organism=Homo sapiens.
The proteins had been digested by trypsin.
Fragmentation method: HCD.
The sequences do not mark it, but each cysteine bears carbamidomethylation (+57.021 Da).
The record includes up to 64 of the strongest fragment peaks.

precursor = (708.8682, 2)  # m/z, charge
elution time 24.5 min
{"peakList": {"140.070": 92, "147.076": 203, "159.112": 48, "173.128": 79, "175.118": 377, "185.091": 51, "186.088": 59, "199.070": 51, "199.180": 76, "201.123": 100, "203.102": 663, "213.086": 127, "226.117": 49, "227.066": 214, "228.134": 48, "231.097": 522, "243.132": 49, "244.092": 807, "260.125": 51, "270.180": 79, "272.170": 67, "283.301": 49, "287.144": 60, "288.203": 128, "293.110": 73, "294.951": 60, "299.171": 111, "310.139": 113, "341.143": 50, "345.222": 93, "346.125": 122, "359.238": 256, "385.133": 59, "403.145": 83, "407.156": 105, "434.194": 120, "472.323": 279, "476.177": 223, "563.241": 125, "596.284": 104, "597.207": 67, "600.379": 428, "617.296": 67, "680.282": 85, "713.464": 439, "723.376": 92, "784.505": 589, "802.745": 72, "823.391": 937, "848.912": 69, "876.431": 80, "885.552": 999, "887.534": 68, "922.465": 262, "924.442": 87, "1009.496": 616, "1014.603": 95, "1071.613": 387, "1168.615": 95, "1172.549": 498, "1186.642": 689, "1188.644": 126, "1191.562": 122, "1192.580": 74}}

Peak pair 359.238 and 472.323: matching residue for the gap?
They sit 113.085 apart, and that matches leucine or isoleucine (L/I) (residue mass 113.084).

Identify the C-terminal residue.
Arginine, i.e. R.

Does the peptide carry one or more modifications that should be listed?
Yes - deamidation on Q2.

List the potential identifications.
TQ(deam)DGETALQLAIR (99%)

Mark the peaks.
175.12	y1
203.10	a2
213.09	b2-H2O
231.10	b2
288.20	y2
346.13	b3
359.24	y3
385.13	b4-H2O
403.15	b4
472.32	y4
600.38	y5
713.46	y6
784.51	y7
885.55	y8
1014.60	y9
1071.61	y10
1168.62	y11-H2O
1186.64	y11

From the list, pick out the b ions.
b2, b3 and b4.